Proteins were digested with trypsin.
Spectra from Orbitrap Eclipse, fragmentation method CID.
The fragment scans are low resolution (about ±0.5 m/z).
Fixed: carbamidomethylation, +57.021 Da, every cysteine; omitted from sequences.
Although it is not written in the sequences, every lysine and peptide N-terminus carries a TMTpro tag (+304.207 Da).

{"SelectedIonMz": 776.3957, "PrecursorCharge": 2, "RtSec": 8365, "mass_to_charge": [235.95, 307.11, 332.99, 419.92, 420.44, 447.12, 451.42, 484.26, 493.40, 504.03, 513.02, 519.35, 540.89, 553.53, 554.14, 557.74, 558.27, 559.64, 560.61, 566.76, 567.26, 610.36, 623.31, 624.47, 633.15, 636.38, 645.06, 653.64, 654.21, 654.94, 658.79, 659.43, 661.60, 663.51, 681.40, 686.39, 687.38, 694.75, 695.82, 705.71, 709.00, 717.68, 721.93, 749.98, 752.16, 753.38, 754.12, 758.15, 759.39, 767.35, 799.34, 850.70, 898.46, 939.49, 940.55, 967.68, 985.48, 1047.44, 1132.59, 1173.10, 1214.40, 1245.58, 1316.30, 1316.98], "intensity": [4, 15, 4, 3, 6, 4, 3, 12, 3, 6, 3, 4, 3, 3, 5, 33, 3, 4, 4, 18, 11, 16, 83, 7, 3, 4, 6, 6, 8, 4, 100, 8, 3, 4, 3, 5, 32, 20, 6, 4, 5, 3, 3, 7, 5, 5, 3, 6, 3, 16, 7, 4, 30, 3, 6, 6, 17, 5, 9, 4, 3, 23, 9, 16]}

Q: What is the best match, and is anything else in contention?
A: SPFYVSFLAGC - 99%

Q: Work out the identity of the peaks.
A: 235.95 -> y2; 307.11 -> y3; 567.26 -> y5; 654.21 -> y6; 636.38 -> b3; 799.34 -> b4; 898.46 -> b5; 985.48 -> b6; 1132.59 -> b7; 1245.58 -> b8; 767.35 -> precursor-H2O++

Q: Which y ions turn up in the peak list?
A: y2, y3, y5 and y6.